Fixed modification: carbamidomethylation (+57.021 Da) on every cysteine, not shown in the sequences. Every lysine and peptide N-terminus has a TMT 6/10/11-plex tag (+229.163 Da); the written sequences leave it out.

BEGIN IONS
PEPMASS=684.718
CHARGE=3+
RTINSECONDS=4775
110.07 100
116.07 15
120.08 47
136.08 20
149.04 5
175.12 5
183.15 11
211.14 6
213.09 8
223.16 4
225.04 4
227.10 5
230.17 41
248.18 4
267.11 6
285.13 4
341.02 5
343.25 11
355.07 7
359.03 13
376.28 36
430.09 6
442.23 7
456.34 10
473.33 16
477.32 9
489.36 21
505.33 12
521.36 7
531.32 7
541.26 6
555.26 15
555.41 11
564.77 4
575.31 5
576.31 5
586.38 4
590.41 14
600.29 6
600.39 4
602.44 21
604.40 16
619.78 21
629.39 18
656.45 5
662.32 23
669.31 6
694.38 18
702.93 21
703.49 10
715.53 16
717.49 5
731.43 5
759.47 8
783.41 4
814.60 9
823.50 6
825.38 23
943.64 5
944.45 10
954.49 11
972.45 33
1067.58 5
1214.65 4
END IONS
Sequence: MWDYFHEVLLIK
Probability correct: 99%
PTMs: only the fixed ones | Chemical formula: C94[13C]8H152N18[15N]2O22S | Calculated monoisotopic mass: 2051.1320 Da | Backbone bonds with an ion: 9 of 11 | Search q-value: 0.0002 | Taxon: Mus musculus | Observed mass: 2051.132 Da | Residues whose order the peaks leave open: M1-D3
Annotated peaks: y1 (376.28), y2 (489.36), y3 (602.44), y4 (715.53), y5 (814.60), y6 (943.64), b3 (662.32), b4 (825.38), b5 (972.45), b6++ (555.26), b7++ (619.78), b8++ (669.31), a5 (944.45), int HE (267.11), int FH (285.13), Imm-H (110.07), Imm-F (120.08), Imm-Y (136.08), cleaved tag (230.17)

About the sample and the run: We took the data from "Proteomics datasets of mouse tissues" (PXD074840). The biological material was derived from Mus musculus. The proteins had been digested by trypsin. Tandem mass spectra were obtained on Orbitrap Exploris 240 by means of HCD fragmentation.